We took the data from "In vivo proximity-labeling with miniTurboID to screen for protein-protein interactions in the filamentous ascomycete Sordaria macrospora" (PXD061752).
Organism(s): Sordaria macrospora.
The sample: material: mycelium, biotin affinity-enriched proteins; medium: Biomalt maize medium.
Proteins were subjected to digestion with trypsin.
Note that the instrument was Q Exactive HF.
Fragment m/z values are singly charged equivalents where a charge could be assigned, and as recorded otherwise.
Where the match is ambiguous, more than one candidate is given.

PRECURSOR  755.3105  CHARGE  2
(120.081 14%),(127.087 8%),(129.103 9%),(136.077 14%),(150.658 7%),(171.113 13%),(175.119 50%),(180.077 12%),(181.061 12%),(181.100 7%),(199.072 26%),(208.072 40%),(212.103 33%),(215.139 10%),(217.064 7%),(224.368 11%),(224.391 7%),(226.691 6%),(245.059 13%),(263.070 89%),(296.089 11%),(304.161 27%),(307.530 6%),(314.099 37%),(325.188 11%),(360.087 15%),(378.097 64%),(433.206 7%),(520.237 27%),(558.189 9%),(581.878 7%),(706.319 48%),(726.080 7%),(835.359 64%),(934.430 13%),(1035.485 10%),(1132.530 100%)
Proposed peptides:
#1 M(ox)DDPTVEWSEER (confidence 99%)
PTMs: oxidation on M1; Precursor error: -1.6 ppm; Matched intensity: 70%; Cleavages seen: 10 of 11; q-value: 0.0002; Source protein: Elongation factor 1-alpha (SMACR_03426, A0A8S8ZCE2); Organism: Sordaria macrospora; Residues whose order the peaks leave open: M1-D2
Ions assigned: [(175.119, "y1+"), (199.072, "b2-CH4SO+"), (245.059, "b2-H2O+"), (263.070, "b2+"), (304.161, "y2+"), (314.099, "b3-CH4SO+"), (360.087, "b3-H2O+"), (378.097, "b3+"), (433.206, "y3+"), (520.237, "y4+"), (558.189, "b5-H2O+"), (706.319, "y5+"), (835.359, "y6+"), (934.430, "y7+"), (1035.485, "y8+"), (1132.530, "y9+")]